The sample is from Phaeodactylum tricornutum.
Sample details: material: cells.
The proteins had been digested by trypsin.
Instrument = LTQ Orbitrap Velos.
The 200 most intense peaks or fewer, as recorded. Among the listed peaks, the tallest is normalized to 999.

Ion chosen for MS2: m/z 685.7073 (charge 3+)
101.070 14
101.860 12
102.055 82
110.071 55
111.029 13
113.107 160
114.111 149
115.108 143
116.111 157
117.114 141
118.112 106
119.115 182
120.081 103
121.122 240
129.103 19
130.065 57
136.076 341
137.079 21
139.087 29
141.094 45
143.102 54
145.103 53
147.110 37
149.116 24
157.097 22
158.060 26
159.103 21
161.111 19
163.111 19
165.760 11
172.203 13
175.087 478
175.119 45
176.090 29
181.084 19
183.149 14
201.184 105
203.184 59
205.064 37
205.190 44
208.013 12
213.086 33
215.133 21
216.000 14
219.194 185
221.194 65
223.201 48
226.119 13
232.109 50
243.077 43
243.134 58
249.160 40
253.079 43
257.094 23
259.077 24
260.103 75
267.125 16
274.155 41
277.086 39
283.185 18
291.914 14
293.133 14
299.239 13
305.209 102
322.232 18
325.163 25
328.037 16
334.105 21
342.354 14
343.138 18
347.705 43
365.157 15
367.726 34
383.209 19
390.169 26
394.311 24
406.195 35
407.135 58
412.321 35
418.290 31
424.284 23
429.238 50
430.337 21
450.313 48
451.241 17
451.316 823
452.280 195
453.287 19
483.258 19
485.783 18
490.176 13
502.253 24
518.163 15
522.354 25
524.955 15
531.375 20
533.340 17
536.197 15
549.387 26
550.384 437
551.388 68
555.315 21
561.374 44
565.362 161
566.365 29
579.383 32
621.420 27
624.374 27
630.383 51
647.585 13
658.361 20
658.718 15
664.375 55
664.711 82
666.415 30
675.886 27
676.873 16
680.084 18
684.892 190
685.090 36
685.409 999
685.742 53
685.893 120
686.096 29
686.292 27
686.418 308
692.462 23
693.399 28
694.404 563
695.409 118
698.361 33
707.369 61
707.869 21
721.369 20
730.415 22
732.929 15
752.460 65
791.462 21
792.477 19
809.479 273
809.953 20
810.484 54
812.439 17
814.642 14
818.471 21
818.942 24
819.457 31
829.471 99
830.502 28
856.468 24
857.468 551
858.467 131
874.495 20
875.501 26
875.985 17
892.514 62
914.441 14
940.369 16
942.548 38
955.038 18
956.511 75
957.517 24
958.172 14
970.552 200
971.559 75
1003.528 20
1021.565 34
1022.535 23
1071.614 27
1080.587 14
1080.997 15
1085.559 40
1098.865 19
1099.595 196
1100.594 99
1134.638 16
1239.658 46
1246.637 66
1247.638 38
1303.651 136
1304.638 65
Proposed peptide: (+304.21)-FLEYLEM(+15.99)GW(+15.99)VK(+304.21)
Estimated confidence: very likely, 90%
Molecular formula: C83[13C]14H147N19[15N]2O25S; Calculated mass: 2054.1008 Da; Precursor error: -0.4 ppm; Intensity explained: 56%; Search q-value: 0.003; Protein: ATP-dependent zinc metalloprotease FtsH (ftsH, A0A6B9XNC3); Precursor neutral mass: 2054.100 Da
Peaks accounted for: 102.055 imm(E); 113.107 tag reporter; 114.111 tag reporter; 115.108 tag reporter; 116.111 tag reporter; 117.114 tag reporter; 118.112 tag reporter; 119.115 tag reporter; 121.122 tag reporter; 136.076 imm(Y); 137.079 imm(Y) M+1; 205.064 internal M(+15.99)G; 232.109 internal GW(+15.99)-CO; 243.134 internal LE; 260.103 internal GW(+15.99); 277.086 internal EM(+15.99); 305.209 tag ion; 334.105 internal EM(+15.99)G; 390.169 internal LEM(+15.99); 406.195 internal LEY; 407.135 internal M(+15.99)GW(+15.99); 424.284 a1; 451.316 y1; 452.280 b1; 453.287 b1 M+1; 550.384 y2; 551.388 y2 M+1; 565.362 b2; 566.365 b2 M+1; 664.375 precursor-CH4SO³⁺; 664.711 precursor-CH4SO³⁺ M+1; 666.415 a3; 694.404 b3; 695.409 b3 M+1; 752.460 y3; 809.479 y4; 810.484 y4 M+1; 829.471 a4; 857.468 b4; 858.467 b4 M+1; 892.514 y5-CH4SO; 956.511 y5; 957.517 y5 M+1; 970.552 b5; 971.559 b5 M+1; 1021.565 y6-CH4SO; 1085.559 y6; 1099.595 b6; 1100.594 b6 M+1; 1134.638 y7-CH4SO; 1239.658 b8-CH4SO; 1246.637 b7; 1247.638 b7 M+1; 1303.651 b8